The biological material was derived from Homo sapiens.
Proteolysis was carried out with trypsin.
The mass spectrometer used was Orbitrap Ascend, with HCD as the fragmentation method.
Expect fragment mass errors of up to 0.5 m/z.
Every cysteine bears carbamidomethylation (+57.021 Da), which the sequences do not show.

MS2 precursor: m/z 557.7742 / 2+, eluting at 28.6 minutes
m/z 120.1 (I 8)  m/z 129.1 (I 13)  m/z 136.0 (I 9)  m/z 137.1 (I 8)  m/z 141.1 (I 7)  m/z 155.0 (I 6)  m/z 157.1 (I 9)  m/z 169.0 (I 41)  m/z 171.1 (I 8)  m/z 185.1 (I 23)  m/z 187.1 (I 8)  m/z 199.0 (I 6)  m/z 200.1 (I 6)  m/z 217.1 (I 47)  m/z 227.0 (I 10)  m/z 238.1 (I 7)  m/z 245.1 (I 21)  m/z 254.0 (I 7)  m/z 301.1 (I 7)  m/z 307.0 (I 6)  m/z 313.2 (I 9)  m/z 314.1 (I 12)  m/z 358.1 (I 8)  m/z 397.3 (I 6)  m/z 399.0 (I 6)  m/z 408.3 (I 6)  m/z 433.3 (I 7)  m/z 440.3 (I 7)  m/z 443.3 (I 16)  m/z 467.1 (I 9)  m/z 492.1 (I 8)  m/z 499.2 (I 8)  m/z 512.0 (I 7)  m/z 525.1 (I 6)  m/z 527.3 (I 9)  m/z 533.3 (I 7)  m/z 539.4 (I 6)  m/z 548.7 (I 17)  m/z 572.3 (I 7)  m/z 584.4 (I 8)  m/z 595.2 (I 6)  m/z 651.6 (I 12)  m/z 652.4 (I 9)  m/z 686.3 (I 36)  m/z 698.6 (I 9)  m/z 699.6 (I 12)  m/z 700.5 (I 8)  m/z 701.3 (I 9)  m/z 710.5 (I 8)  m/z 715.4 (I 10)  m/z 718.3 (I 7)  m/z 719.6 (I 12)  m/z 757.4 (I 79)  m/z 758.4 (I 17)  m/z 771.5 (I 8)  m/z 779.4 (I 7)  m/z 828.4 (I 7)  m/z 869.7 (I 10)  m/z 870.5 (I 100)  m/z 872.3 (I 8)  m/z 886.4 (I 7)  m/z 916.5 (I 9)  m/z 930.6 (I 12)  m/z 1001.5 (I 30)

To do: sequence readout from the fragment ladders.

For precursor m/z 557.7742 and charge 2+: neutral mass 1113.534 Da.

y ions read from the C-terminal end; the starting point is water plus a proton (19.018):
y? 185.1: +166.1 = a gap that this step does not resolve
y? 314.1: +129.0 = E
y? 443.3: +129.2 = E
y? 686.3: +243.0 = possibly D + K/Q, or E + N, or G + W, or R + S
y? 757.4: +71.1 = A
y? 870.5: +113.1 = L/I
y? 1001.5: +131.0 = M
Subtract the last y ion from the whole peptide (MH+): 113.0 = L/I

Stepping through the b ions from the N-terminus, beginning from a proton (1.007):
b2 245.1: +244.1 = possibly D + E, or F + P, or L/I + M, or M(+15.99) + P
b? 930.6: +685.5 = a gap that this step does not resolve
Last b ion to MH+ minus water: 165.9 = a gap that this step does not resolve

These singly charged ions give only part of the sequence: LMLA<gap 243.0>EE<gap 166.1>. L = Leu or Ile.

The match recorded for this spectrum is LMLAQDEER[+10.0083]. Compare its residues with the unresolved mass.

243.0 = QD (calculated 243.086)
166.1 = R[+10.0083] (calculated 166.109)
Peptide mass: 1113.536 Da (calculated).

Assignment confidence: confident, 99%
Fragment annotation: 185.1: y1, 217.1: a2, 245.1: b2, 314.1: y2, 443.3: y3, 539.4: b5-18, 548.7: prec-18^2, 686.3: y5, 757.4: y6, 758.4: y6 isotope, 870.5: y7, 930.6: b8, 1001.5: y8